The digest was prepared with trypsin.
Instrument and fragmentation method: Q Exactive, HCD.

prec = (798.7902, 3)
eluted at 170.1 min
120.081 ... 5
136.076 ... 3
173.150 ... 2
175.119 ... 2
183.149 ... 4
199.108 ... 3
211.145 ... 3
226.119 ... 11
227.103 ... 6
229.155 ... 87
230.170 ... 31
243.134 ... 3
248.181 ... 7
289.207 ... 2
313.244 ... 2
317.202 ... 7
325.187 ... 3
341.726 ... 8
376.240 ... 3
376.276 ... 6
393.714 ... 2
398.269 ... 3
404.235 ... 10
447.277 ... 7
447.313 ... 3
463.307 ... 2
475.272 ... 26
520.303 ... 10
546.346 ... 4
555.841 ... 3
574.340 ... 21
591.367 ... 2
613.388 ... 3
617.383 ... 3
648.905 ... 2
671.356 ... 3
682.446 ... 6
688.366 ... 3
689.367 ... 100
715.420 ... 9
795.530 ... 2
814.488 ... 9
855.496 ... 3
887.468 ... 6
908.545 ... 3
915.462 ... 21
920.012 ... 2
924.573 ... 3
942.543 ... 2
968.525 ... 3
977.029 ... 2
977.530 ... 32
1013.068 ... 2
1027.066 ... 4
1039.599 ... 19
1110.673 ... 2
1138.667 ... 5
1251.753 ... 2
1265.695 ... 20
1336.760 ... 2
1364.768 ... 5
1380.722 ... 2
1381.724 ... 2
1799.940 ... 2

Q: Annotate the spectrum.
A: 229.16 y2+ +PL, 317.20 b1+ +[TMT6plex]-S, 404.24 b2+ +S, 475.27 b3+ +A, 574.34 b4+ +V, 689.37 b5+ +D, 915.46 b7+ +PE, 855.50 b12++, 920.01 b13++ +E, 977.53 b14++ +D, 1027.07 b15++ +V, 211.15 y2-H2O+, 671.36 b5-H2O+, 968.53 b14-H2O++, 289.21 a1+, 376.24 a2+, 447.28 a3+, 546.35 a4+, 887.47 a7+, 199.11 PE-CO internal, 226.12 PQ internal, 227.10 PE internal, 243.13 LE internal, 325.19 PQV internal, 682.45 PQVK[TMT6plex] internal, 715.42 K[TMT6plex]LED internal, 795.53 PQVK[TMT6plex]L internal, 908.55 PEPQVK[TMT6plex] internal, 924.57 PQVK[TMT6plex]LE internal, 230.17 intact tag

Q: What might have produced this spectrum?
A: [TMT6plex]-SSAVDPEPQVK[TMT6plex]LEDVLPL
Chance of being right: 0.99
Could also be: none